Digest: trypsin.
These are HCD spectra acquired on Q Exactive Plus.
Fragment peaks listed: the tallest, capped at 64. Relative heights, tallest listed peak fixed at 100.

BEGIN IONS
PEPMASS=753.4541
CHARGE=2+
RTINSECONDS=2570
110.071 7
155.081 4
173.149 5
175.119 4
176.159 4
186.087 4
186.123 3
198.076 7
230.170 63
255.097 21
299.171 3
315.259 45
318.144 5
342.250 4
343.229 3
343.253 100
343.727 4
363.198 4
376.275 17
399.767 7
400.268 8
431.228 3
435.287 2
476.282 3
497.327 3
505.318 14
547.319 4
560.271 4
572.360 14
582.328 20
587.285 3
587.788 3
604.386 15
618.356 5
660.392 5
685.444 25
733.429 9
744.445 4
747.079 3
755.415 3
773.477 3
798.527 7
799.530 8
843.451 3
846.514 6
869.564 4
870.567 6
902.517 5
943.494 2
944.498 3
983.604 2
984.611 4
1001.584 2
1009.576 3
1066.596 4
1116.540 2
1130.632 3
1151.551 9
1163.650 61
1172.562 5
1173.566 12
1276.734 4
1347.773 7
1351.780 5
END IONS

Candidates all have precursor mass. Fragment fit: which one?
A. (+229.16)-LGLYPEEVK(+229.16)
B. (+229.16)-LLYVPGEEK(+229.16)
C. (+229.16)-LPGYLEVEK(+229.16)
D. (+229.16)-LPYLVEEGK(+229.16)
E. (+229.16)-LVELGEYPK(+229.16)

Selected: C, (+229.16)-LPGYLEVEK(+229.16).

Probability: 99%
Labelled peaks:
int PG	155.081
whole tag	230.170
a1+	315.259
int PGY	318.144
b1+	343.253
y1+	376.275
int PGYL	431.228
b3+	497.327
y2+	505.318
int PGYLE	560.271
y8++	582.328
y3+	604.386
b4+	660.392
y4+	733.429
precursor-H2O++	744.445
b5+	773.477
y5+	846.514
b6+	902.517
b7+	1001.584
y6+	1009.576
y7+	1066.596
b8+	1130.632
y8+	1163.650
Likely interfering peptide: (+229.16)-IASAILANVGGDTSHAAITSR [z=3] - y1+ 175.119, y3+ 363.198, y4+ 476.282, y5+ 547.319, b4+ 572.360, y6+ 618.356, b5+ 685.444, y7+ 755.415, b6+ 798.527, b7+ 869.564, y9+ 943.494, b8+ 983.604, y12+ 1172.562